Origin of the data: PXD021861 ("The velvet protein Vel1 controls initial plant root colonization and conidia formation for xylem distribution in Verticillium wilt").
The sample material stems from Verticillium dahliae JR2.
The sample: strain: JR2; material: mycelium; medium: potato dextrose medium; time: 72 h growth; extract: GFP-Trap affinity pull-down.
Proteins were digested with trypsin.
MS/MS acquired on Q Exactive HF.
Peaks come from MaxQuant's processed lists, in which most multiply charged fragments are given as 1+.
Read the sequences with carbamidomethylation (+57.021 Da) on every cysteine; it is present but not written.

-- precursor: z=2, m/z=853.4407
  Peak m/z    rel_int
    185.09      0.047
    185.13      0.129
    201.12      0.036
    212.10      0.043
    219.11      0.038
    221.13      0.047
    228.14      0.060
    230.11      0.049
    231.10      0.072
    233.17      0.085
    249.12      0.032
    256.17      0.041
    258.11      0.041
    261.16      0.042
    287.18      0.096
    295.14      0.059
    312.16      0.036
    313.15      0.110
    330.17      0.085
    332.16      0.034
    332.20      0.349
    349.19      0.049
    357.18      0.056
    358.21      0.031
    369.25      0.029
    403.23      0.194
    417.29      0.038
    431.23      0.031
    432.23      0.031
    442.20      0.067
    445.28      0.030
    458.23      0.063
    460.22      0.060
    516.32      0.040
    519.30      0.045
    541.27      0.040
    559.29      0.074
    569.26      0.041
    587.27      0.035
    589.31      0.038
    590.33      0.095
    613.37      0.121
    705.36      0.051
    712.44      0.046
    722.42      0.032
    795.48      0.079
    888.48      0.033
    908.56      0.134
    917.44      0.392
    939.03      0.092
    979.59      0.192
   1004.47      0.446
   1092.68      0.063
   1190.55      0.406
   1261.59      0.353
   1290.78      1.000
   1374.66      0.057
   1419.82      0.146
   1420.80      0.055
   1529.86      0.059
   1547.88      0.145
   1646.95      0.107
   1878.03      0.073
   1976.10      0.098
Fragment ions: 349.19 y3 +MAK, 519.30 y5 +GI, 590.33 y6 +A, 705.36 y7 +D, 917.44 y9 +PD, 1004.47 y10 +S, 1190.55 y11 +W, 1261.59 y12 +A, 1374.66 y13 +I, 185.13 b2 +IA, 332.20 b3 +F, 445.28 b4 +I, 516.32 b5 +A, 201.12 y2-NH3, 587.27 y11-NH3²⁺, 417.29 a4, 357.18 internal-DAGI, 403.23 internal-AFIA, 569.26 internal-PDDAGI
Peptide call: IAFIAWSPDDAGIMAK
Estimated confidence: 0.90
Lower-ranked matches: -
Error: +7.2 ppm; Share of listed intensity explained: 42%; Bonds covered: 10 of 15; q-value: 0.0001; Measured neutral mass: 1704.867 Da; Residues the ladder does not order: I1-A2, P8-D9, G12-I13, M14-K16